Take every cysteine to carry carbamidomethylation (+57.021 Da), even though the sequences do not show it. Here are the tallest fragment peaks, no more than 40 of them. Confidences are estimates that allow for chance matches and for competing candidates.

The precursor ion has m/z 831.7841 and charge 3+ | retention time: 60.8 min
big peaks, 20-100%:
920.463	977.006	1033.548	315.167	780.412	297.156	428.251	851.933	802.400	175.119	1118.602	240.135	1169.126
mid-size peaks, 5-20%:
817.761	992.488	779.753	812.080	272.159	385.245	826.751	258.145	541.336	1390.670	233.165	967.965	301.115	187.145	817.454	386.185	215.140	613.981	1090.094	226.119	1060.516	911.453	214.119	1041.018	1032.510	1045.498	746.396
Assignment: [+43.0058]-ITGLLIHVGRPETAPDLTYPMR (very likely, 90%)
Modifications: carbamylation on the N-terminus | Molecular formula: C111H181N31O32S | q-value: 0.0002 | Taxon: Candidatus Nitrospira | Neutral mass: 2492.330 Da | Residues the ladder does not order: G9-R10, P11-A14, P15-D16, L17-M21
Peak assignments:
175.12 → y1
187.15 → int(LT-CO)
215.14 → int(LT)
240.14 → b2-H2O
258.15 → b2
272.16 → int(TGL)
297.16 → b3-H2O
315.17 → b3
385.25 → int(TGLL)
386.19 → y3-NH3
428.25 → b4
541.34 → b5
779.75 → y21+++
780.41 → y6
802.40 → y14++
851.93 → y15++
911.45 → y16-H2O++
920.46 → y16++
977.01 → y17++
992.49 → y8
1033.55 → y18++
1090.09 → y19++
1118.60 → y20++
1169.13 → y21++
1390.67 → y12

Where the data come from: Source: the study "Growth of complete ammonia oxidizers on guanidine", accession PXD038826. Sample from Candidatus Nitrospira inopinata. Cleaved with trypsin. Instrument: Q Exactive HF, HCD.